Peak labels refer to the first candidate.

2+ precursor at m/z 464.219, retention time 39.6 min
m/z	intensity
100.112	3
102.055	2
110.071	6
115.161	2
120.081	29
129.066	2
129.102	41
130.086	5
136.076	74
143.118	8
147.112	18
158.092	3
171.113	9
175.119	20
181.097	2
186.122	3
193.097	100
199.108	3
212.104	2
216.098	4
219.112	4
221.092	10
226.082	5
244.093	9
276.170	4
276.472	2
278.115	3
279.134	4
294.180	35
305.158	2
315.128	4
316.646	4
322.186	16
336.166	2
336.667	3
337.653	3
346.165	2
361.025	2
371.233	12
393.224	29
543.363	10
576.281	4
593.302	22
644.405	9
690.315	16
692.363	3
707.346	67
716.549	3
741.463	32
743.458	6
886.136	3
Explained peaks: a2 (193.097); immonium Y (136.076); y6 (707.346); immonium F (120.081); y3 (393.224); y5 (593.302); y1 (175.119); y6-NH3 (690.315); y2 (322.186); b2 (221.092); int NE (244.093); int NE-H2O (226.082); int AF (219.112); y5-NH3 (576.281); int NE-CO (216.098); int NEA (315.128); int YN (278.115); y1-NH3 (158.092); y2-NH3 (305.158); immonium E (102.055)
Rank 1: GYNEAAFR (very high)
Modifications: none | Elemental formula: C41H58N12O13 | Monoisotopic mass: 926.4246 Da | Backbone bonds with an ion: 5 of 7 | Order not shown by the fragments: G1-Y2, E4-A5

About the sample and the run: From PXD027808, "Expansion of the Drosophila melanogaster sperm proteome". The sample derives from Drosophila melanogaster. The sample: strain: w1118; material: sperm from seminal vesicles; time: 7 days old; medium: cornmeal medium. Protein digestion was performed with trypsin. The peptides were measured on Q Exactive.